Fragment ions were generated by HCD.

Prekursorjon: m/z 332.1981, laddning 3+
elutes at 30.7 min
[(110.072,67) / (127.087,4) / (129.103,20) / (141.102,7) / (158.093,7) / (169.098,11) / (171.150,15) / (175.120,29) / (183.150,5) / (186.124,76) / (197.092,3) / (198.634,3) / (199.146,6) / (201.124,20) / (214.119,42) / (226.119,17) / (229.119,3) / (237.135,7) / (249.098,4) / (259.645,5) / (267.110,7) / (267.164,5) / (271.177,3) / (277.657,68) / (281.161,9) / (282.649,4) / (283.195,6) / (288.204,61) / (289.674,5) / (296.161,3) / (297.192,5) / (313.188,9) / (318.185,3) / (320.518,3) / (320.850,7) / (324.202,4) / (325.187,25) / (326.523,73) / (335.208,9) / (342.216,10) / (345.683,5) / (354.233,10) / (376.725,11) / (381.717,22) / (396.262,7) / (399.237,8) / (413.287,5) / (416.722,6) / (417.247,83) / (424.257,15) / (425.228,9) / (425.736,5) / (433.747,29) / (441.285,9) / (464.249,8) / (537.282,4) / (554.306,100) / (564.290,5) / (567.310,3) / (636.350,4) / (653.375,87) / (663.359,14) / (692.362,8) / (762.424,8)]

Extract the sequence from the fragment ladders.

The precursor ion (m/z 332.1981, charge 3+) has a neutral mass of 993.572 Da.

y series, C-terminal end first, starting from the mass of water plus a proton (19.018):
y1 175.120: +156.102 = R
y2 288.204: +113.084 = L/I
y3 417.247: +129.043 = E
y4 554.306: +137.059 = H
y5 653.375: +99.069 = V
Last y ion to whole peptide (MH+): 341.20 = a gap, not read here

b series from the N-terminal end, starting value H+ (1.007):
b 342.216: +341.209 = a gap, not read here
b 441.285: +99.069 = V

Together the steps give <gap 341.209>VHELR, with each open stretch written as its mass. Mass does not tell L from I, so L stands for either.

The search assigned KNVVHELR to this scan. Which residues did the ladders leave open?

KNV accounts for the 341.209 gap (calc. 341.206).
The whole peptide comes to 993.572 Da, against 993.572 measured.

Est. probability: 99%
Annotation: y_4 (554.306), y_5 (653.375), y_3 (417.247), int NV-CO (186.124), prec-NH3(3+) (326.523), y_4(2+) (277.657), immonium H (110.072), y_2 (288.204), int NV (214.119), y_7(2+) (433.747), y_1 (175.120), b_3-NH3 (325.187), b_2-NH3 (226.119), int VV-CO (171.150), b_4-NH3 (424.257), y_6(2+) (376.725), b_3 (342.216), b_4 (441.285), b_5-NH3(2+) (281.161), int NVV (313.188), y_3-H2O (399.237), y_1-NH3 (158.093), int VH (237.135), int HE (267.110), int VV (199.146), a_4 (413.287), b_6-NH3(2+) (345.683), b_5(2+) (289.674), b_3-H2O (324.202), y_4-NH3 (537.282), int HE-H2O (249.098), y_5-NH3 (636.350), y_2-NH3 (271.177), y_5-H2O(2+) (318.185)